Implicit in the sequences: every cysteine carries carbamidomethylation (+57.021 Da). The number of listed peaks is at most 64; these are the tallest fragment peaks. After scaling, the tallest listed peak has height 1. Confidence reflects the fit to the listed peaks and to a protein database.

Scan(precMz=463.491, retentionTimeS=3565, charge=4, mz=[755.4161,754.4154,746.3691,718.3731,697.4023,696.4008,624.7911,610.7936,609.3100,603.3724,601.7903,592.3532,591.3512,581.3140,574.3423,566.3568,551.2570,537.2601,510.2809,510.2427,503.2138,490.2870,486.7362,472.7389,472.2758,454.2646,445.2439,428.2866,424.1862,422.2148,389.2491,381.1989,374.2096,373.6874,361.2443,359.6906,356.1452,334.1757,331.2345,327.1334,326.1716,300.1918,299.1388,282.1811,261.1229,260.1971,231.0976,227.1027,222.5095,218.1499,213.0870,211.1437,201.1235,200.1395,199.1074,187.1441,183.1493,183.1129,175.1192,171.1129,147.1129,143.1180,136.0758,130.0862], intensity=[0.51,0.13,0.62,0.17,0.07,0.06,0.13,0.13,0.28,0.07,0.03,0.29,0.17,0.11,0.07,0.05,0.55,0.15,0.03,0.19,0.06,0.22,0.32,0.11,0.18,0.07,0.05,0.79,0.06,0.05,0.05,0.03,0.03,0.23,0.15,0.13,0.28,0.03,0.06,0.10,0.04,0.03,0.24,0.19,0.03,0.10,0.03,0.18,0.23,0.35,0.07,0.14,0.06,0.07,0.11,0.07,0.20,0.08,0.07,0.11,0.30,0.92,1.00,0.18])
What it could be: {"SRHEVHPEEFIETLK": "99%"}
Modifications: none | Share of listed intensity explained: 36% | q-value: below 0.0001 | Neutral mass: 1849.935 Da
Annotation:
- y1-NH3, 130.0862
- y1, 147.1129
- y2, 260.1971
- int PEE, 356.1452
- y3, 361.2443
- b6++, 373.6874
- b3, 381.1989
- b7++, 422.2148
- y4-H2O, 472.2758
- b8++, 486.7362
- y4, 490.2870
- int PEEF, 503.2138
- b4, 510.2427
- b9++, 551.2570
- a5, 581.3140
- y5, 603.3724
- b5, 609.3100
- b10++, 624.7911
- a6, 718.3731
- b6, 746.3691

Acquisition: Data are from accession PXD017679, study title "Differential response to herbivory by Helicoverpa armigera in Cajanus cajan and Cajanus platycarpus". Sampled organism(s): Cajanus cajan. Peptides were generated by digestion with trypsin. Instrument = Q Exactive HF.